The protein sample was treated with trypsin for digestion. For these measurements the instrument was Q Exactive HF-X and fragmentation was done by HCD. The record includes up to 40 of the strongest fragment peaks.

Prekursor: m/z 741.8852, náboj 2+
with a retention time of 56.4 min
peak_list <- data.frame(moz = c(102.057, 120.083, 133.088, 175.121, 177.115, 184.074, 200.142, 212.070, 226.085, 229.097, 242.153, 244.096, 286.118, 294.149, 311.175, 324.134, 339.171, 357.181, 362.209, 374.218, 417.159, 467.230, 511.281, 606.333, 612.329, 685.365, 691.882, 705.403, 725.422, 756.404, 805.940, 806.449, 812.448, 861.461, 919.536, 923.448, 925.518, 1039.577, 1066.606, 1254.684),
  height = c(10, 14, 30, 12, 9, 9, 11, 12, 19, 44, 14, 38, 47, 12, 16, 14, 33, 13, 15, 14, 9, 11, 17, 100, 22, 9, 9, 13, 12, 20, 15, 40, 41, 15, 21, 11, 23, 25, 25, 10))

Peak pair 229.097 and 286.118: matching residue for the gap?
Difference 57.021, in line with glycine (G) (residue mass 57.021).

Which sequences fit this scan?
NNGMFITVPFTNK
Certainty: secure, 99%

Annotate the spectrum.
120.08 imm(F)
212.07 b(2)-NH3
229.10 b(2)
286.12 b(3)
362.21 y(3)
417.16 b(4)
606.33 y(5)
705.40 y(6)
806.45 y(7)
919.54 y(8)
1066.61 y(9)
1254.68 y(11)
Probably co-isolated: ENLQQVEETLNLSLTHAQR, 3+, precursor 741.73. Ions: y(1) 175.12, b(2) 244.10, b(3) 357.18, y(3) 374.22, y(4) 511.28, y(5) 612.33, y(7) 812.45, y(9) 1039.58